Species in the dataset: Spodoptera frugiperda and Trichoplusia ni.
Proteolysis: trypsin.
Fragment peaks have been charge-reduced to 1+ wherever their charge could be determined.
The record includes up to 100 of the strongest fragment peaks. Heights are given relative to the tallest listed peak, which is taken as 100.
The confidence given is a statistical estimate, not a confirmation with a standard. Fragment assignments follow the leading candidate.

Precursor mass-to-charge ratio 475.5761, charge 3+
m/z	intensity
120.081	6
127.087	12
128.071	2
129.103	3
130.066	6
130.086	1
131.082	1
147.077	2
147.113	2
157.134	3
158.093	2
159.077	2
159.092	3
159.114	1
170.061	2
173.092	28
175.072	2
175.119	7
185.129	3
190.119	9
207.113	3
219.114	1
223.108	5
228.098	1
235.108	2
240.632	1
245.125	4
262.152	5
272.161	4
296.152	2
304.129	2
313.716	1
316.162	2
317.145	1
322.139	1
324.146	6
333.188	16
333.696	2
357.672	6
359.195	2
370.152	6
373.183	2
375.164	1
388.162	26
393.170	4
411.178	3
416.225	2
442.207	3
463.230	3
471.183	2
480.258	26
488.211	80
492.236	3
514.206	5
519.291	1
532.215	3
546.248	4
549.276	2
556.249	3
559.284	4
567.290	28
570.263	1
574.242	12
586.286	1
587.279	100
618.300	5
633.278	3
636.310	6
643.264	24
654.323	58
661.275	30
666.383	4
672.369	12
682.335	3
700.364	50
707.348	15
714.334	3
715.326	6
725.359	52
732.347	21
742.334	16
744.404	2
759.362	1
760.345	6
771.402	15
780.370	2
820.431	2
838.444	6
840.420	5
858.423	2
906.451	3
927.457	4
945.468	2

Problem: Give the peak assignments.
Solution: y1 at 175.119 | y2 at 262.152 | y3 at 333.188 | y4 at 480.258 | y4++ at 240.632 | y5 at 567.290 | y6 at 654.323 | y7 at 725.359 | y8 at 838.444 | b3 at 373.183 | b4 at 488.211 | b5 at 587.279 | b6 at 700.364 | b7 at 771.402 | b9 at 945.468 | y1-NH3 at 158.093 | y2-NH3 at 245.125 | y3-NH3 at 316.162 | y4-NH3 at 463.230 | y5-H2O at 549.276 | y6-H2O at 636.310 | y7-H2O at 707.348 | y8-H2O at 820.431 | b4-NH3 at 471.183 | b8-H2O at 840.420 | b9-H2O at 927.457 | a5 at 559.284 | a6 at 672.369 | internal AS-CO at 131.082 | internal SS-CO at 147.077 | internal LA-CO at 157.134 | internal AS at 159.077 | internal SS at 175.072 | internal LA at 185.129 | internal SF-CO at 207.113 | internal FA at 219.114 | internal SF at 235.108 | internal LAS at 272.161 | internal SSF-H2O at 304.129 | internal SSF at 322.139 | internal LASS at 359.195 | immonium F at 120.081

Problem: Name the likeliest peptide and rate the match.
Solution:
1. RSEDVLASSFASR	99%

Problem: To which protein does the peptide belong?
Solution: Protein krasavietz (LOC113501687, A0A7E5WDD5, Trichoplusia ni), residues 225 to 237.

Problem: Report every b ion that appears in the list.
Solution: b3, b4, b5, b6, b7 and b9.